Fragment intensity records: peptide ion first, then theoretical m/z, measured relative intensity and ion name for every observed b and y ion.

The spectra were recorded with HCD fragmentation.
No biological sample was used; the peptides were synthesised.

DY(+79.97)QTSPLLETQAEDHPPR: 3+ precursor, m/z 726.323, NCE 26
[175.119,3] [y1],[359.064,36] [b2],[369.224,21] [y3],[487.122,25] [b3],[506.283,6] [y4]
[525.752,7] [y9(2+)],[588.170,13] [b4],[590.273,8] [y10(2+)],[646.815,8] [y11(2+)],[703.357,3] [y12(2+)]
[751.884,100] [y13(2+)],[795.400,68] [y14(2+)],[821.390,4] [y7],[845.923,70] [y15(2+)],[909.953,27] [y16(2+)]
[949.449,3] [y8],[1179.539,4] [y10]

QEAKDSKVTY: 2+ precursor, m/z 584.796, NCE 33
[182.081,36] [y1],[258.108,19] [b2],[283.129,100] [y2],[329.146,8] [b3],[420.727,13] [y7(2+)]
[443.735,7] [b8(2+)],[456.245,8] [y8(2+)],[494.259,12] [b9(2+)],[510.292,6] [y4],[520.767,5] [y9(2+)]
[597.324,13] [y5],[659.299,8] [b6],[712.351,13] [y6],[787.394,5] [b7],[840.446,14] [y7]
[886.463,14] [b8],[911.483,22] [y8]

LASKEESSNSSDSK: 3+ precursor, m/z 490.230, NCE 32
[147.113,30] [y1],[185.128,40] [b2],[234.145,100] [y2],[349.172,11] [y3],[436.204,33] [y4]
[523.236,67] [y5],[637.279,38] [y6],[642.781,59] [y12(2+)],[678.300,73] [y13(2+)],[724.311,28] [y7]
[811.343,29] [y8],[940.385,47] [y9],[1069.428,67] [y10]

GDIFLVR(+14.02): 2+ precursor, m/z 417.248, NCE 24
[173.056,6] [b2],[189.135,8] [y1],[274.681,2] [y4(2+)],[286.140,15] [b3],[288.203,15] [y2]
[331.223,10] [y5(2+)],[401.287,54] [y3],[433.208,2] [b4],[548.355,100] [y4],[661.440,14] [y5]

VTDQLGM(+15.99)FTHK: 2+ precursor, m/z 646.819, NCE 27
[147.113,14] [y1],[201.123,35] [b2],[284.172,14] [y2],[316.150,7] [b3],[385.219,9] [y3]
[444.209,26] [b4],[489.247,15] [y8(2+)],[532.288,12] [y4],[546.761,55] [y9(2+)],[557.293,17] [b5]
[597.285,67] [y10(2+)],[614.314,16] [b6],[679.323,7] [y5],[736.345,100] [y6],[761.350,2] [b7]
[849.429,44] [y7],[977.487,12] [y8],[1009.466,3] [b9],[1092.514,41] [y9],[1146.525,7] [b10]
[1193.562,3] [y10]

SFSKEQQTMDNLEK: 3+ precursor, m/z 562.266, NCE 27
[147.113,6] [y1],[235.108,21] [b2],[276.155,3] [y2],[322.140,1] [b3],[354.172,1] [b6(2+)]
[375.179,2] [y6(2+)],[418.201,2] [b7(2+)],[425.702,3] [y7(2+)],[468.725,4] [b8(2+)],[503.282,5] [y4]
[618.309,14] [y5],[682.330,5] [y11(2+)],[705.322,1] [b12(2+)],[707.336,5] [b6],[725.846,100] [y12(2+)]
[749.350,18] [y6],[799.380,6] [y13(2+)],[835.394,3] [b7],[850.398,19] [y7],[936.442,2] [b8]
[978.456,2] [y8],[1106.515,2] [y9],[1235.557,4] [y10]